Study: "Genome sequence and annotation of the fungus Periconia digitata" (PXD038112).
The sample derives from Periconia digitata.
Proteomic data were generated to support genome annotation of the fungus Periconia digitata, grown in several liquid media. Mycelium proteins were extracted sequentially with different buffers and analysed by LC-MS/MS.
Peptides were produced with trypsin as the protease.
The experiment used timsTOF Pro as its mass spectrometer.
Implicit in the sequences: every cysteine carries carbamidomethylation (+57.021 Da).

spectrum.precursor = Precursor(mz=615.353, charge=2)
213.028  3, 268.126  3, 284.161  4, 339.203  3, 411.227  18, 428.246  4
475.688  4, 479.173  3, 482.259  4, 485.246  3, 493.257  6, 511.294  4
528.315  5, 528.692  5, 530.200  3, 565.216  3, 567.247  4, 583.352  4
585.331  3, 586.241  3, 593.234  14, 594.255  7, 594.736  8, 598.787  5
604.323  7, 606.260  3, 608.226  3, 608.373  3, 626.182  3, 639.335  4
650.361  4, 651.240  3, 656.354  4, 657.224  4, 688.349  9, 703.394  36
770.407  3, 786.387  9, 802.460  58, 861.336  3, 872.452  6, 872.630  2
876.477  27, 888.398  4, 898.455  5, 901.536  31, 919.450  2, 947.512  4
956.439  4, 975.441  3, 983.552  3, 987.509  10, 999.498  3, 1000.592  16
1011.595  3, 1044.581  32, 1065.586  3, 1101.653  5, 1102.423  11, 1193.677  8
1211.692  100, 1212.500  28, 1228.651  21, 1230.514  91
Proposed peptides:
1. QTVVVVENLTK (99%)
PTMs: none | Calculated monoisotopic mass: 1228.7027 Da | Share of listed intensity explained: 26% | Cleavages seen: 6 of 10 | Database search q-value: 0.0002 | Organism: Periconia digitata | Neutral mass: 1228.691 Da | Order not shown by the fragments: E7-K11
Annotation:
604.32: y5
703.39: y6
802.46: y7
901.54: y8
1000.59: y9
1101.65: y10
428.25: b4
983.55: y9-17
411.23: b4-17
608.37: b6-18
1065.59: b10-18